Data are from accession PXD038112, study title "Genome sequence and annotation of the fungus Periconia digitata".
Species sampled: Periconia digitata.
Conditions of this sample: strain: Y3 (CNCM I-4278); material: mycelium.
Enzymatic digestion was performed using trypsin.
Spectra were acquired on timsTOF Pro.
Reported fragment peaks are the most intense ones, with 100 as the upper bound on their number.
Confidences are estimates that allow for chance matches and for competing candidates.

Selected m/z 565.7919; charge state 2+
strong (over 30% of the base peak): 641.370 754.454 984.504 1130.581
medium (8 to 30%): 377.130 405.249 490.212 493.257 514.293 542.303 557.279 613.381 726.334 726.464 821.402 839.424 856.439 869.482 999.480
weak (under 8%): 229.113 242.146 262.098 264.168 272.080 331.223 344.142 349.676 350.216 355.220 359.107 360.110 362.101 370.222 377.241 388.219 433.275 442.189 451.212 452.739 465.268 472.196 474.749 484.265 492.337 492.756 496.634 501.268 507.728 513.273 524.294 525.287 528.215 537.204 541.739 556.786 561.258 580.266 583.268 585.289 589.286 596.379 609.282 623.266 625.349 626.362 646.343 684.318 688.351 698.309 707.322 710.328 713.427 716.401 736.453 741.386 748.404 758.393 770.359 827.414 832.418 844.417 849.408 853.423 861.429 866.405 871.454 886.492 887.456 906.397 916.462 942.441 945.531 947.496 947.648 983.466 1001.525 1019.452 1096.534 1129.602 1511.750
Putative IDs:
* KYLHVIDDQ (95%)
Molecular formula: C51H79N13O16
Calculated monoisotopic mass: 1129.5768 Da
Error: -6.7 ppm
Matched intensity: 60%
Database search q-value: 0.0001
From protein: NAD-dependent epimerase/dehydratase domain-containing protein (PDIGIT_LOCUS12182, A0A9W4URJ1)
Position in protein: 393-401
Neutral mass: 1129.569 Da
Order not fixed by the main ion series: K1-Y2
Peak assignments: {"262.10": "y2", "377.13": "y3", "490.21": "y4", "589.29": "y5", "726.33": "y6", "839.42": "y7", "405.25": "b3", "542.30": "b4", "641.37": "b5", "754.45": "b6", "869.48": "b7", "984.50": "b8", "492.76": "b8^2+", "472.20": "y4-H2O", "821.40": "y7-H2O", "388.22": "b3-NH3", "524.29": "b4-H2O", "525.29": "b4-NH3", "736.45": "b6-H2O", "264.17": "a2", "613.38": "a5", "726.46": "a6", "556.79": "precursor-H2O^2+", "557.28": "precursor-NH3^2+", "1130.58": "precursor", "344.14": "internal IDD", "350.22": "internal LHV"}